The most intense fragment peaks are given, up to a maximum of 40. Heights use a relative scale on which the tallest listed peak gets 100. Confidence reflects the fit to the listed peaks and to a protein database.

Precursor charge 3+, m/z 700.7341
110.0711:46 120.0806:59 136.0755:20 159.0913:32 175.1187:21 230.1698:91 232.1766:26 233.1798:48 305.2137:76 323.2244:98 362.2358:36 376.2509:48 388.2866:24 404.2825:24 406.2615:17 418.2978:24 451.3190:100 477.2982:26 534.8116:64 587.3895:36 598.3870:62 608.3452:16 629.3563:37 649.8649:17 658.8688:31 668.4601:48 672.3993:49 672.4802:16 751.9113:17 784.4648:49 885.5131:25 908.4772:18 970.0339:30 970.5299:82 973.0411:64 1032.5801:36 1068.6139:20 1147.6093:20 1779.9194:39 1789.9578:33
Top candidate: [+304.2071]-TK[+304.2071]N[+0.9840]DFTWFK[+304.2071]
Est. probability: 99%
Modifications: a TMTpro tag on the N-terminus, a TMTpro tag on K2, deamidation on N3 and a TMTpro tag on K9 | Chemical formula: C81[13C]21H153N15[15N]6O25 | Share of listed intensity explained: 41% | Measured neutral mass: 2099.180 Da | Residues whose order the peaks leave open: K2-N3
Fragment assignments: 451.3190 = y1, 598.3870 = y2, 784.4648 = y3, 885.5131 = y4, 1032.5801 = y5, 1147.6093 = y6, 406.2615 = b1, 477.2982 = b3(2+), 1068.6139 = b4, 534.8116 = b4(2+), 608.3452 = b5(2+), 658.8688 = b6(2+), 751.9113 = b7(2+), 649.8649 = b6-18(2+), 120.0806 = immonium F, 159.0913 = immonium W, 305.2137 = intact tag

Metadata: The sample was obtained from Homo sapiens. Protein digestion was performed with trypsin. Run on Orbitrap Exploris 480, fragmented with HCD.